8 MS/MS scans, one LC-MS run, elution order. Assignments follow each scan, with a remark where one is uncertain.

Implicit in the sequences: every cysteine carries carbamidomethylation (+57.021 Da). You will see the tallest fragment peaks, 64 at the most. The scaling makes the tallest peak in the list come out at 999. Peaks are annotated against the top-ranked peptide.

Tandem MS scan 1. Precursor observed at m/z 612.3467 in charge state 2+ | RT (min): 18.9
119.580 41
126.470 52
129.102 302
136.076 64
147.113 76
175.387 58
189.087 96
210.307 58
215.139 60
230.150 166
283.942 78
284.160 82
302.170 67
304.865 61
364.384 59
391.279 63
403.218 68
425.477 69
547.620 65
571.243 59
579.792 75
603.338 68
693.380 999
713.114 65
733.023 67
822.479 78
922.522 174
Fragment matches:
- y6, 693.380
- y8, 922.522
- b2, 189.087
- b3, 302.170
- b4, 403.218
- b3-H2O, 284.160
- prec-H2O(2+), 603.338
- TL internal, 215.139
- TK internal, 230.150
ID: STLTKPNHIGR, 90%

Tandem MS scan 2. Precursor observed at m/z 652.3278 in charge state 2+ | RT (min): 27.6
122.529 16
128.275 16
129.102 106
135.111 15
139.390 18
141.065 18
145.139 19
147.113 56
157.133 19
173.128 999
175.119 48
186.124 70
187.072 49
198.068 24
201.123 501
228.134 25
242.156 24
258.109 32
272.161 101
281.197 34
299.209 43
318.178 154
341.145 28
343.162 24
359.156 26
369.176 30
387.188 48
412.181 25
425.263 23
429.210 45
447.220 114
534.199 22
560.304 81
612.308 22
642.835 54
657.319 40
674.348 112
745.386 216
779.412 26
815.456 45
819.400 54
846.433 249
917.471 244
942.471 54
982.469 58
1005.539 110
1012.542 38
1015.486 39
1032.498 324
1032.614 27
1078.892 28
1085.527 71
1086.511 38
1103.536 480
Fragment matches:
- y1, 147.113
- y3, 318.178
- y4, 447.220
- y5, 560.304
- y6, 674.348
- y7, 745.386
- y8, 846.433
- y9, 917.471
- y10, 1032.498
- y11, 1103.536
- b2, 201.123
- b3, 272.161
- b4, 387.188
- y1-H2O, 129.102
- y4-H2O, 429.210
- y6-NH3, 657.319
- y11-H2O, 1085.527
- y11-NH3, 1086.511
- b4-H2O, 369.176
- a2, 173.128
- AD internal, 187.072
- NL internal, 228.134
- ADA internal, 258.109
- ADAT internal, 359.156
ID: SLADATANLEGNK, 99%

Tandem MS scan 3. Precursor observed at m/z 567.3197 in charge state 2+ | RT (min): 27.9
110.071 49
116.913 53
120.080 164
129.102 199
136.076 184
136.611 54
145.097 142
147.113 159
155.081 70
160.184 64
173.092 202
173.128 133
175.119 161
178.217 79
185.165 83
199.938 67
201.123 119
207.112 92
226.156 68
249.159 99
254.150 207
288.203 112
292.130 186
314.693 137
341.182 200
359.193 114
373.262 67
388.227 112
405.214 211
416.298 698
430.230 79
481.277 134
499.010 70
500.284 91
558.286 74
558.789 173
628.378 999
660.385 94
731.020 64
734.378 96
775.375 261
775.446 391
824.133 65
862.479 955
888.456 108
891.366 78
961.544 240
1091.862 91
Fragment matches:
- y1, 147.113
- y3, 416.298
- y5, 628.378
- y5(2+), 314.693
- y6, 775.446
- y6(2+), 388.227
- y7, 862.479
- y8, 961.544
- y8(2+), 481.277
- b2, 173.092
- b4, 359.193
- y1-H2O, 129.102
- b2-H2O, 155.081
- b3-H2O, 254.150
- b4-H2O, 341.182
- a2, 145.097
- TV-CO internal, 173.128
- TV internal, 201.123
- F immonium, 120.080
ID: ATVSFPDLRK, 99%

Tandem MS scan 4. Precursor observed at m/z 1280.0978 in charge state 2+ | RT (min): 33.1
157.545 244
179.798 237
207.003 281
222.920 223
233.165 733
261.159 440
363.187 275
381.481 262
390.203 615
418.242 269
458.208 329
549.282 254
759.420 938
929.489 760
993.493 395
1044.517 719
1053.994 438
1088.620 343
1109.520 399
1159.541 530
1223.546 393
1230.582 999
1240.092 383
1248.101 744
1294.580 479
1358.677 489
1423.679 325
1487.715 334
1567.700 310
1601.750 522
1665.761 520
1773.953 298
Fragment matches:
- y4, 418.242
- y5, 549.282
- y7, 759.420
- y9, 993.493
- y11, 1223.546
- y12, 1294.580
- y15, 1665.761
- b2, 261.159
- b3, 390.203
- y9-CH4SO, 929.489
- y10-CH4SO, 1044.517
- y11-CH4SO, 1159.541
- y12-CH4SO, 1230.582
- y13-CH4SO, 1358.677
- y14-CH4SO, 1487.715
- a2, 233.165
- prec-CH4SO(2+), 1248.101
ID: FIEYGANVNEKADDM(ox)SPLMTAAR, 90%

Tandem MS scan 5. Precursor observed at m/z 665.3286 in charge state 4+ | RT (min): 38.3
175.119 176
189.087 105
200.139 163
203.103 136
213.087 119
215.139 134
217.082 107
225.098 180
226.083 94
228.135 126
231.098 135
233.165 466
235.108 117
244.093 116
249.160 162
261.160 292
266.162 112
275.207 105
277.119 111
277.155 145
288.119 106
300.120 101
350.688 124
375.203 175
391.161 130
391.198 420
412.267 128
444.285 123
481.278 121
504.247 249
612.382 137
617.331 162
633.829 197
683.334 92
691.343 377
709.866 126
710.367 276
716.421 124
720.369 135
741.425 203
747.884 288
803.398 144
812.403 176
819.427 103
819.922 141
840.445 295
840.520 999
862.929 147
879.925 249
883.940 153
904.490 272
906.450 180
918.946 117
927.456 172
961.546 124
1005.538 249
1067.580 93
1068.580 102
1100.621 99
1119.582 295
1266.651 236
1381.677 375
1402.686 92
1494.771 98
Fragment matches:
- y2, 275.207
- y3, 412.267
- y5, 612.382
- y6, 741.425
- y7, 904.490
- y8, 1005.538
- y9, 1119.582
- y10, 1266.651
- y10(2+), 633.829
- y11, 1381.677
- y11(2+), 691.343
- y12, 1494.771
- y12(2+), 747.884
- y13(2+), 812.403
- y14(2+), 862.929
- y15(2+), 906.450
- b2, 261.160
- b4, 504.247
- b5, 617.331
- y13-H2O(2+), 803.398
- a2, 233.165
- ST internal, 189.087
- NL-CO internal, 200.139
- TE-CO internal, 203.103
- TE-H2O internal, 213.087
- LT internal, 215.139
- ES internal, 217.082
- EN-H2O internal, 226.083
- NL internal, 228.135
- TE internal, 231.098
- EN internal, 244.093
- HK internal, 266.162
- FE internal, 277.119
- FEN internal, 391.161
ID: LFENLTESTEIDFNTYESLHKK, 99%

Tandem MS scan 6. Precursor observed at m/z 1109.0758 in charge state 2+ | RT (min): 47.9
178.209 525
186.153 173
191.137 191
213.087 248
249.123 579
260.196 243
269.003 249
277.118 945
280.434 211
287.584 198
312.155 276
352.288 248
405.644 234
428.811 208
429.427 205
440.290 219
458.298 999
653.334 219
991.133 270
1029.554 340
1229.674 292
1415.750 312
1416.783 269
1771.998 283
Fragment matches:
- y2, 260.196
- y4, 458.298
- y10, 1029.554
- y12, 1229.674
- y13, 1415.750
- b2, 277.118
- y4-H2O, 440.290
- a2, 249.123
- PD internal, 213.087
- PDV internal, 312.155
ID: FELTPDVWSIDGGQLTPTLK, 90%

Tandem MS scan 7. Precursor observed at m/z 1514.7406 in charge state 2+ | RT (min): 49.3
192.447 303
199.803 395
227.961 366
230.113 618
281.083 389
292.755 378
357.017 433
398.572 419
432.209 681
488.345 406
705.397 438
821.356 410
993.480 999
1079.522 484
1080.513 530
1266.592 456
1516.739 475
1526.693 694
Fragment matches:
- y8, 993.480
- y9, 1080.513
- y13, 1526.693
- b4, 432.209
ID: TTTQIVFPADELSVFNGQSPEGTWTFR, 60%

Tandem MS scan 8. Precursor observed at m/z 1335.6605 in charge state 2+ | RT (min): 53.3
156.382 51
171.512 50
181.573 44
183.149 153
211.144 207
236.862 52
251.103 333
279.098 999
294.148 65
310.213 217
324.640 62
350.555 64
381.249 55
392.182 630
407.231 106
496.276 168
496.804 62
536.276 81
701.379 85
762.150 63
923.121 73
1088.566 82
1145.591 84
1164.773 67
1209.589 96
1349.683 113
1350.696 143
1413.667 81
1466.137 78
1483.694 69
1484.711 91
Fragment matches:
- y2, 294.148
- y3, 407.231
- y4, 536.276
- y11, 1209.589
- y13, 1413.667
- y14, 1484.711
- b2, 279.098
- b3, 392.182
- b6, 701.379
- y10-CH4SO, 1088.566
- y11-CH4SO, 1145.591
- y13-CH4SO, 1349.683
- a2, 251.103
- PI-CO internal, 183.149
- PI internal, 211.144
- LVP internal, 310.213
- PIVA internal, 381.249
- PIVAD internal, 496.276
- y13-CH4SO isotope, 1350.696
ID: DYLVPIVADAEAGFGGNLNAFELM(ox)K, 90%

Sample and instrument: The biological material was derived from Flavobacterium johnsoniae UW101. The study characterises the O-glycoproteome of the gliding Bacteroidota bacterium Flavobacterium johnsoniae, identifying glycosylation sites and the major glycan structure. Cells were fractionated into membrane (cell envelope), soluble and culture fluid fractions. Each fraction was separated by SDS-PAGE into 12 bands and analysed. Recorded for this sample: strain: UW101; extract: SDS-PAGE gel bands, trypsin digest. Enzymatic digestion was performed using trypsin. Mass spectrometer: Orbitrap Fusion Lumos.